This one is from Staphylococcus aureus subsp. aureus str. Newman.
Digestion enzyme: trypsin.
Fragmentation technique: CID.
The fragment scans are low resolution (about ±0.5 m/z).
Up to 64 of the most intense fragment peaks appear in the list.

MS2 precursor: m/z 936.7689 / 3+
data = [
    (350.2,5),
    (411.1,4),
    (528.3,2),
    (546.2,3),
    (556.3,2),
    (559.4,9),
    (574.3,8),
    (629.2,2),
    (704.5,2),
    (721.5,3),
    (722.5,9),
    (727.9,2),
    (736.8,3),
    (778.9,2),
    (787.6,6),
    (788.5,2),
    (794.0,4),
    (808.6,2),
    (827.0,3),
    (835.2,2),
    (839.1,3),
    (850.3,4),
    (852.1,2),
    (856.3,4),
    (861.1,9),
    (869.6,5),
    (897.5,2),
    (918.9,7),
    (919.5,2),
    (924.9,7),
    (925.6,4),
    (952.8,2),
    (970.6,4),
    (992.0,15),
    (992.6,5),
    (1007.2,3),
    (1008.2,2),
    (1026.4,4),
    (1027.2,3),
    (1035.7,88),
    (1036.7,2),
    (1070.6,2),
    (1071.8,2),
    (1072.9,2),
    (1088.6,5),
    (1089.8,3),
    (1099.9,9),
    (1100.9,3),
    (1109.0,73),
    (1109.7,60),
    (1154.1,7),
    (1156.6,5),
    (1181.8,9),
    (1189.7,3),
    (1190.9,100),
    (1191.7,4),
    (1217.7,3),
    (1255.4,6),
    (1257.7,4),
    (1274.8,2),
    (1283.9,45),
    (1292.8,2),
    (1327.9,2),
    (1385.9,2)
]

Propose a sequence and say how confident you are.
ELGEYFSDFFTSQTGETFYPHVAK(+8.01)
Conf.: 0.99

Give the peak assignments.
559.4 -> y5, 574.3 -> b5-H2O, 721.5 -> b6-H2O, 722.5 -> y6, 787.6 -> y14^2, 827.0 -> b14^2, 861.1 -> y15^2, 869.6 -> y7, 970.6 -> y8, 992.0 -> y17^2, 1035.7 -> y18^2, 1088.6 -> b9, 1109.0 -> y19^2, 1156.6 -> y10, 1181.8 -> y20-H2O^2, 1190.9 -> y20^2, 1255.4 -> y21^2, 1257.7 -> y11, 1283.9 -> y22^2

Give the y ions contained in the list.
y5, y6, y7, y8, y10, y11, y14, y15, y17, y18, y19, y20, y21 and y22.